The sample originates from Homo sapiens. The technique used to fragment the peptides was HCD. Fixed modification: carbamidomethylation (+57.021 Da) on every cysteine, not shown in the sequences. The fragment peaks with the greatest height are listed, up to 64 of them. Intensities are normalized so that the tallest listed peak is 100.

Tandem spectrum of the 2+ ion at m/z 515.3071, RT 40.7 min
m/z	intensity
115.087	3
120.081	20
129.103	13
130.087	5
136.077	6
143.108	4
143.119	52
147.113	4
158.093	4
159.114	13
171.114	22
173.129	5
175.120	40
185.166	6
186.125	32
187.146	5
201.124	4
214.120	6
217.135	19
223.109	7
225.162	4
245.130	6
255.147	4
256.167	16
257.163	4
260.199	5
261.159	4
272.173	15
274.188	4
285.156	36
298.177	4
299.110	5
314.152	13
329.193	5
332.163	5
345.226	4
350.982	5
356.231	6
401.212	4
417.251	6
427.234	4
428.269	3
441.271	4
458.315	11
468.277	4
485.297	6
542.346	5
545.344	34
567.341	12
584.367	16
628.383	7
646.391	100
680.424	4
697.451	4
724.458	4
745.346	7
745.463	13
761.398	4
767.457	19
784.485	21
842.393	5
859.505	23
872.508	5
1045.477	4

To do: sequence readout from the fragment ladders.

The precursor m/z of 515.3071 at charge 2+ translates to a neutral mass of 1028.600 Da.

y-ion ladder, read starting at the C-terminus, from H2O plus a proton (19.018):
y1 175.120: +156.102 = R
y2 274.188: +99.068 = V
y3 345.226: +71.038 = A
y4 458.315: +113.089 = L/I
y5 545.344: +87.029 = S
y6 646.391: +101.047 = T
y7 745.463: +99.072 = V
y8 859.505: +114.042 = N
Step from the last y ion to MH+: 170.10 = a gap, perhaps A + V, or G + L/I

b series (read from the N-terminus; start 1.007, a proton):
b2 171.114: +170.107 = a gap, perhaps A + V, or G + L/I
b3 285.156: +114.042 = N

These steps get as far as [170.107 Da]NVTSLAVR, leaving the gaps open. I and L are not distinguished.

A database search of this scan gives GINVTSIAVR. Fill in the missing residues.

170.107 Da is GI, whose residues add up to 170.106.
Peptide mass: 1028.598 Da (calculated).

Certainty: 99%
Explained peaks: [(646.391, "y6+"), (143.119, "a2+"), (175.120, "y1+"), (285.156, "b3+"), (545.344, "y5+"), (186.125, "internal-NV-CO"), (859.505, "y8+"), (171.114, "b2+"), (745.463, "y7+"), (458.315, "y4+"), (628.383, "y6-H2O+"), (214.120, "internal-NV"), (173.129, "internal-VT-CO"), (158.093, "y1-NH3+"), (345.226, "y3+"), (274.188, "y2+"), (257.163, "a3+"), (201.124, "internal-VT")]